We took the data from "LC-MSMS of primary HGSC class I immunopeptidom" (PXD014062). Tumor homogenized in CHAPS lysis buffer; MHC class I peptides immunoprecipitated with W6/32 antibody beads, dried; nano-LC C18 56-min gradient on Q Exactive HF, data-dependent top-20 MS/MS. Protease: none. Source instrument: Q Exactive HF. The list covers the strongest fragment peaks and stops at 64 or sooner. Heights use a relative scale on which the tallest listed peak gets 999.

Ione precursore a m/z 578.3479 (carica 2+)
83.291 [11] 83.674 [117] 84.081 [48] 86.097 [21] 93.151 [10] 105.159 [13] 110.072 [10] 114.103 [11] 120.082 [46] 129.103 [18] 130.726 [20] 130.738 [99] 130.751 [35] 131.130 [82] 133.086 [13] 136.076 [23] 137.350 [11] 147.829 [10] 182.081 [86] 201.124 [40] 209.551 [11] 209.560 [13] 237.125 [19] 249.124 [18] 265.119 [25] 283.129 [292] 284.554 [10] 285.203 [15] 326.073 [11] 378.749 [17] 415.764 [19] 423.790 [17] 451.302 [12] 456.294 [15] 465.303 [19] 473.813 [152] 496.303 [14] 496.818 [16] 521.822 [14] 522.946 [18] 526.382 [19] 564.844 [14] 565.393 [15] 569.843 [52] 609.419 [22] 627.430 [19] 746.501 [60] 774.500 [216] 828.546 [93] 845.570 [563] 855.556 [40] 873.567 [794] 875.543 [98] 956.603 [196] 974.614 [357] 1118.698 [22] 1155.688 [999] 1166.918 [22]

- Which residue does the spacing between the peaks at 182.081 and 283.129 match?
  Gap of 101.048 observed, consistent with residue mass 101.048 for threonine (T).

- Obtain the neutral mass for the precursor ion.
  The m/z less the proton mass (1.00728), all multiplied by 2, is 1154.681 Da.

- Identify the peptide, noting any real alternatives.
  KRLKTFVTY
How sure: 0.99
Other contenders: none in contention

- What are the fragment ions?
  Imm-K-NH3 (84.081) | Imm-L/I (86.097) | Imm-F (120.082) | Imm-Y (136.076) | y(1) (182.081) | internal VT (201.124) | internal TF (249.124) | y(2)-H2O (265.119) | y(2) (283.129) | b(2) (285.203) | b(6)-H2O^2+ (378.749) | b(4) (526.382) | b(5)-H2O (609.419) | b(5) (627.430) | a(6) (746.501) | b(6) (774.500) | a(7) (845.570) | b(7)-H2O (855.556) | b(7) (873.567) | b(8)-H2O (956.603) | b(8) (974.614) | p (1155.688)

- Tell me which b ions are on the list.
  b2, b4, b5, b6, b7 and b8.

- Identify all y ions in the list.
  y1 and y2.

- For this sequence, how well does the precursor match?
  The expected m/z is 578.3479, making the error +0.1 ppm.

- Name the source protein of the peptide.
  Baculoviral IAP repeat-containing protein 1 (NAIP, Q13075), residues 62 to 70.